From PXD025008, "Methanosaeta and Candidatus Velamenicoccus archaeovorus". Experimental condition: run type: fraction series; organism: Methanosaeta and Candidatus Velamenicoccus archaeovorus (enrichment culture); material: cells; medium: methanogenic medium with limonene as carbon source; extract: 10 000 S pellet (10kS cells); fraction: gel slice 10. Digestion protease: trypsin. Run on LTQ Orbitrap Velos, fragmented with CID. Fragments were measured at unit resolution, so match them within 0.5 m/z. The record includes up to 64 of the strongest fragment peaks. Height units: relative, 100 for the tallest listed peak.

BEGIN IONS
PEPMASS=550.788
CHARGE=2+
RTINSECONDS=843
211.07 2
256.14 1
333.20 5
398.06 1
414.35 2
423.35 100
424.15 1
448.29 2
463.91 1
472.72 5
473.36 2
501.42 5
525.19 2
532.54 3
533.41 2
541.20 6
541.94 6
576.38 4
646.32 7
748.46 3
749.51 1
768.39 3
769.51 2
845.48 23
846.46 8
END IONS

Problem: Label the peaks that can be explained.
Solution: 333.20 y3; 448.29 y4; 576.38 y5; 748.46 y7; 845.48 y8; 423.35 y8^2; 472.72 y9^2; 501.42 y10^2; 768.39 b8; 541.94 parent-18^2; 749.51 y7 13C; 769.51 b8 13C; 846.46 y8 13C

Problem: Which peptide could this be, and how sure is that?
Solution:
- VGVPGDKDASR	almost certain

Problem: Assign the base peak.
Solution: m/z 423.35: y8^2, the last 8 residues (PGDKDASR), charge 2+.